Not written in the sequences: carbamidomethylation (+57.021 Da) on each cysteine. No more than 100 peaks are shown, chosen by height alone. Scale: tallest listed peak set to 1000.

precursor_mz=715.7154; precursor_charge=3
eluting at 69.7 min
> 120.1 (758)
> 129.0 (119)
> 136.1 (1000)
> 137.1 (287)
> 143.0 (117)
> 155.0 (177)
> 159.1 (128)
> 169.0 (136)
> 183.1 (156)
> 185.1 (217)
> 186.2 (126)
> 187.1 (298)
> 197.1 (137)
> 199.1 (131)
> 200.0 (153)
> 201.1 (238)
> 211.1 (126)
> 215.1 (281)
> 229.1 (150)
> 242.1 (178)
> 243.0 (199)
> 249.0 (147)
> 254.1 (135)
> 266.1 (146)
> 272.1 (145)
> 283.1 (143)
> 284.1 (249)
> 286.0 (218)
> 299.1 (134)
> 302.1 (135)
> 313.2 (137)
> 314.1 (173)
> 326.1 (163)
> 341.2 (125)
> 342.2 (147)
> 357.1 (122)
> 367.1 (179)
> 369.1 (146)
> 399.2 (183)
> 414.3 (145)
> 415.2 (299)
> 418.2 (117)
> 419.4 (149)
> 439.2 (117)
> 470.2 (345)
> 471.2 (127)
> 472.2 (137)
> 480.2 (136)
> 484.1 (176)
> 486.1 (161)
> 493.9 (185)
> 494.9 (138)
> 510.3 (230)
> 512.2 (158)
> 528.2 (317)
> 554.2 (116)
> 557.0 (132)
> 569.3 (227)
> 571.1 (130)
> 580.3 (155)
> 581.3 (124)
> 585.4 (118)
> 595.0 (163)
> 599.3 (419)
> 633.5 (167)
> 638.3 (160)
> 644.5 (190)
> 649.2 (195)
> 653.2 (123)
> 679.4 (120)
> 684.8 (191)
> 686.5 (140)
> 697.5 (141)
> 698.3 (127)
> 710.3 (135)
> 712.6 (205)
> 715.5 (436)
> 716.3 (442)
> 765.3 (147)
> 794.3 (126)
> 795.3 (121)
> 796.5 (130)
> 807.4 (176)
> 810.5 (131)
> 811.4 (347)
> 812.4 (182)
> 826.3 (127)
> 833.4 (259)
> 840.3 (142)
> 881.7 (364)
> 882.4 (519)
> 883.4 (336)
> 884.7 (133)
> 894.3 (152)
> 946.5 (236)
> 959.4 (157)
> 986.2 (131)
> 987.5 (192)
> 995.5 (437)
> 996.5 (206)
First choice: LTEALAIQFYLANQVADEK[+8.0142]
Conf.: confident
Matched intensity: 38% | Backbone bonds with an ion: 13 of 18 | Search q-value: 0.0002 | Protein match: Elongation factor 1-gamma 2 (TEF4, P36008) | Location: 59-77 | Neutral mass: 2144.124 Da | Residues whose order the peaks leave open: L1-T2, E3-A4, I7-F9, N13-Q14
What each peak is:
120.1  imm F
136.1  imm Y
155.0  y1
187.1  a2
197.1  b2-H2O
215.1  b2
266.1  y2-H2O
284.1  y2
399.2  y3
415.2  b4
470.2  y4
471.2  y4+i
510.3  b5-H2O
528.2  b5
569.3  y5
599.3  b6
794.3  y7-NH3
811.4  y7
812.4  y7+i
882.4  y8
883.4  y8+i
987.5  b9
995.5  y9
996.5  y9+i

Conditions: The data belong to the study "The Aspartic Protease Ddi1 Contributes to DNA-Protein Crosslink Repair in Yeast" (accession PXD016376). Material from Saccharomyces cerevisiae was analysed. Experimental condition: material: chromatin fraction. Cleaved with trypsin. MS/MS on Orbitrap Fusion, fragmentation by HCD. Fragment masses are of low resolution, good to about 0.5 m/z.